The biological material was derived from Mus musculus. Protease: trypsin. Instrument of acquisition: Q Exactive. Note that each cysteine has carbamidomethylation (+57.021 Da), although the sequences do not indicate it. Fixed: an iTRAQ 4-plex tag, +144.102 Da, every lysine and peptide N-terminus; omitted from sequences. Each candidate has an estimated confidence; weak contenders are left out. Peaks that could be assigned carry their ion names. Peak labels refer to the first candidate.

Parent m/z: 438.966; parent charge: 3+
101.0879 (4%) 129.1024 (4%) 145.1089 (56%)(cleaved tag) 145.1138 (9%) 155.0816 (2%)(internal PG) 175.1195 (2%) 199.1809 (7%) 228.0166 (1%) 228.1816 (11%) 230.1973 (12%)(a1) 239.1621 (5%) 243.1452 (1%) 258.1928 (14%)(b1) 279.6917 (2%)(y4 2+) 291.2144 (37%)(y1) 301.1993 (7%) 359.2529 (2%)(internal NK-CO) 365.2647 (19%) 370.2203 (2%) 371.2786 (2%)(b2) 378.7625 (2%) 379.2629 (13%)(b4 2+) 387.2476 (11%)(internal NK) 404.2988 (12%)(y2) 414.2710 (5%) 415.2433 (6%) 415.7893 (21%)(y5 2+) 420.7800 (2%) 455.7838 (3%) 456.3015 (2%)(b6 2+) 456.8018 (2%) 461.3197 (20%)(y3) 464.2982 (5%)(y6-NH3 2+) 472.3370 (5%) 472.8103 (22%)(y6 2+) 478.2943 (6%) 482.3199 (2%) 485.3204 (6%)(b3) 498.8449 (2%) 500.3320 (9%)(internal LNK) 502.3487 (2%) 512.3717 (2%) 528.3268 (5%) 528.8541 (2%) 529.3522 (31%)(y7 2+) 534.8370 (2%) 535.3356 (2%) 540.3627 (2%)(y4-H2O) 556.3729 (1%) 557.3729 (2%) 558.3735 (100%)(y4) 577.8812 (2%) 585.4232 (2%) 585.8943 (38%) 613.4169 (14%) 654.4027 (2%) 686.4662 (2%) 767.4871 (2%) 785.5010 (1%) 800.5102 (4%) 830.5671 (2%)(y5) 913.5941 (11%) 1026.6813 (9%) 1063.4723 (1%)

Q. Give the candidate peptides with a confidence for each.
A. ILNKPGLK (85%) or LLNKPGLK (10%)
I/L variants: identical fragment masses.